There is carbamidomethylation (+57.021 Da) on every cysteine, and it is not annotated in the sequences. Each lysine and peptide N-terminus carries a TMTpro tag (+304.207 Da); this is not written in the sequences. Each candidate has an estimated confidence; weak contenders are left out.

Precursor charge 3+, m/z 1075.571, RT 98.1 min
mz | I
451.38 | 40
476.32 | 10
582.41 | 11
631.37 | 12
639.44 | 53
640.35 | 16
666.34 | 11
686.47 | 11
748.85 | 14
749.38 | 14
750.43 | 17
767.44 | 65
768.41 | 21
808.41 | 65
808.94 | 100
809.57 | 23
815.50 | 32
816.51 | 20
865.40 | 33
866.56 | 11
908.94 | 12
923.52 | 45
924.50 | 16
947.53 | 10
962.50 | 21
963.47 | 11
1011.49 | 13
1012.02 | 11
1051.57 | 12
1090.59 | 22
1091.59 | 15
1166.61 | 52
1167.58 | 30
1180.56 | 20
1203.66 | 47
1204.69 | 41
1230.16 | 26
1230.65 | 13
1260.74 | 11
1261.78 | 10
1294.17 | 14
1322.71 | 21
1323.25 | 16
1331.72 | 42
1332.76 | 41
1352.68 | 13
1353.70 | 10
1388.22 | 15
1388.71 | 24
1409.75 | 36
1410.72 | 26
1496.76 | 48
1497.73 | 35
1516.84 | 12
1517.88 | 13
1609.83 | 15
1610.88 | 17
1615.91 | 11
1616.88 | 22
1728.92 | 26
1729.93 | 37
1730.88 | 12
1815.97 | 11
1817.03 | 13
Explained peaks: y1 +K (451.38); y2 +M (582.41); y3 +G (639.44); y4 +Q (767.44); y6 +GV (923.52); y7 +Q (1051.57); y8 +D (1166.61); y9 +W (1352.68); y10 +G (1409.75); y11 +S (1496.76); y11(2+) (748.85); y12 +I (1609.83); y15(2+) +GQV (947.53); y17(2+) +GA (1011.49); b2 +GN (476.32); b4 +PL (686.47); b5 +E (815.50); b6 +F (962.50); b7 +Q (1090.59); b8 +L (1203.66); b9 +G (1260.74); b10 +A (1331.72); b10(2+) (666.34); b11 +G (1388.71); b12 +Q (1516.84); b13 +V (1615.91); b13(2+) (808.41); b14 +I (1728.92); b14(2+) (865.40); b15 +S (1815.97); b15(2+) (908.94); b20(2+) (1180.56); b22(2+) +VQ (1294.17); y3 13C (640.35); y4 13C (768.41); b5 13C (816.51); y6 13C (924.50); b6 13C (963.47); b7 13C (1091.59); y8 13C (1167.58); b8 13C (1204.69); b9 13C (1261.78); b10 13C (1332.76); y9 13C (1353.70); y10 13C (1410.72); y11 13C (1497.73); b12 13C (1517.88); y12 13C (1610.88); b15 13C (1817.03)
Possible identities:
- GNPLEFQLGAGQVISGWDQGVQGMK, probability 0.99
Mods: only the fixed ones; Formula: C131[13C]14H228N34[15N]4O42S; Calculated mass: 3223.6945 Da; Intensity explained: 77%; Bonds covered: 22 of 24; Source protein: Peptidyl-prolyl cis-trans isomerase (KY5_1440c, A0A291Q4K1); Position in protein: 60-84; Measured neutral mass: 3223.691 Da; Residues the ladder does not order: G1-N2, P3-L4

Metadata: Biological source: Streptomyces formicae. Conditions of this sample: material: whole-cell biomass; medium: SFM agar; time: 5 days growth. For digestion, trypsin was used. Setup: Orbitrap Eclipse, CID. Low-resolution MS/MS; allow 0.5 m/z on fragment masses.